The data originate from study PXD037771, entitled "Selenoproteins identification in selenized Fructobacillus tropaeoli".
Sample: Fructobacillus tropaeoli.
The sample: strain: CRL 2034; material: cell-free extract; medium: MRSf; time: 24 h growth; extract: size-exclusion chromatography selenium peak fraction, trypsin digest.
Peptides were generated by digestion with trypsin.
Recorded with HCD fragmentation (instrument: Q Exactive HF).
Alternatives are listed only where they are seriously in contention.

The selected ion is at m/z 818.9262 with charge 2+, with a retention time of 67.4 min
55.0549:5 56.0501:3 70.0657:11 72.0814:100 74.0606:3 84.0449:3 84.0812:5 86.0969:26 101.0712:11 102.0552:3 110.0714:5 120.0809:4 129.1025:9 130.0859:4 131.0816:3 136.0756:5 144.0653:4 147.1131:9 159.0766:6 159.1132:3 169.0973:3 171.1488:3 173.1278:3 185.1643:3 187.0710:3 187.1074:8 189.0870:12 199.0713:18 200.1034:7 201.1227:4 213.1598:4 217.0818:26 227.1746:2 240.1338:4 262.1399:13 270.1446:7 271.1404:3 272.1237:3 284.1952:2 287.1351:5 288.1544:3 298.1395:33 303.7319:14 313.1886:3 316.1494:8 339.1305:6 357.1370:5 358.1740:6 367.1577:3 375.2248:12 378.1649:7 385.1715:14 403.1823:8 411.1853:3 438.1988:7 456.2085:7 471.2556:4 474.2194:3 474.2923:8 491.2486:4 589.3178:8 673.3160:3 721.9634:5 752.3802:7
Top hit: DTVSAQALVYDVLDK, firm
Calculated monoisotopic mass: 1635.8356 Da
Precursor error: +1.4 ppm
Share of listed intensity explained: 81%
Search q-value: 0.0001
Protein: Phosphoribosylamine--glycine ligase (purD, A0A3F3H1I1)
Taxon: Fructobacillus tropaeoli
Measured neutral mass: 1635.838 Da
Matched peaks:
- Imm-V, 72.0814
- Imm-T, 74.0606
- Imm-Q-NH3, 84.0449
- Imm-K-NH3, 84.0812
- Imm-L/I, 86.0969
- Imm-Q, 101.0712
- y1-H2O, 129.1025
- y1-NH3, 130.0859
- int(SA-CO), 131.0816
- Imm-Y, 136.0756
- y1, 147.1131
- int(SA), 159.0766
- int(VS-CO), 159.1132
- int(VS-H2O), 169.0973
- int(TV-CO), 173.1278
- int(LV-CO), 185.1643
- int(VS), 187.1074
- a2, 189.0870
- b2-H2O, 199.0713
- int(AQ), 200.1034
- int(TV), 201.1227
- int(LV), 213.1598
- b2, 217.0818
- y2, 262.1399
- int(AQA), 271.1404
- int(ALV), 284.1952
- int(SAQ), 287.1351
- a3, 288.1544
- b3-H2O, 298.1395
- int(QAL), 313.1886
- b3, 316.1494
- int(SAQA), 358.1740
- y3, 375.2248
- int(VYD), 378.1649
- b4-H2O, 385.1715
- b4, 403.1823
- b5-H2O, 456.2085
- b5, 474.2194
- y4, 474.2923
- int(LVYD), 491.2486
- y5, 589.3178
- b7, 673.3160
- y6, 752.3802